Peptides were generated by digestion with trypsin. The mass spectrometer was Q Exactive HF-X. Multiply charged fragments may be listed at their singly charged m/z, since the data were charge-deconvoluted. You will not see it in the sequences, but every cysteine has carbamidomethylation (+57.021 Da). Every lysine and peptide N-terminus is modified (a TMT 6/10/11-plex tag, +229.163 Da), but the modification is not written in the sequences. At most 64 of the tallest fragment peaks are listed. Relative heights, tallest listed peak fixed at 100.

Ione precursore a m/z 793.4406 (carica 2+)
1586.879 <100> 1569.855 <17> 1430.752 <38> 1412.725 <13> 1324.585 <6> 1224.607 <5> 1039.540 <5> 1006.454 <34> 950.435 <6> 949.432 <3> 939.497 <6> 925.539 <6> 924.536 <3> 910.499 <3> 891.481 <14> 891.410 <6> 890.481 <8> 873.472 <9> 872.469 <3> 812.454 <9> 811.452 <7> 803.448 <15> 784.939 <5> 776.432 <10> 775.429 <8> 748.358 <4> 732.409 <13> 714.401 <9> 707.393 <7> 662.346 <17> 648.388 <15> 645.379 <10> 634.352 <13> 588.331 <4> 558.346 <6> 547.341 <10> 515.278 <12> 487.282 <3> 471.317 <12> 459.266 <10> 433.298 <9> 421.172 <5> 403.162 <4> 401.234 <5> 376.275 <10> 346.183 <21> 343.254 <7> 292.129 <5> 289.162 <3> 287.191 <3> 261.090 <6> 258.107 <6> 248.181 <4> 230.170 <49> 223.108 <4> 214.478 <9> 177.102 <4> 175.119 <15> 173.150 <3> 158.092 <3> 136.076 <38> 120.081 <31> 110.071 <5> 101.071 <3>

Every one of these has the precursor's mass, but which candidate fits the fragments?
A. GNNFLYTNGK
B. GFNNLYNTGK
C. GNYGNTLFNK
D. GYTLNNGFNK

Answer: A, GNNFLYTNGK. Matches (b and y ions) = 12 for A, 8 for B, 3 for C and 2 for D.

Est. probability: 0.99
Fragment annotation: 120.081 [immonium F]; 136.076 [immonium Y]; 230.170 [tag ion]; 287.191 [b1]; 376.275 [y1]; 401.234 [b2]; 433.298 [y2]; 487.282 [a3]; 515.278 [b3]; 547.341 [y3]; 634.352 [a4]; 648.388 [y4]; 662.346 [b4]; 775.429 [b5]; 811.452 [y5]; 924.536 [y6]; 1039.540 [b7]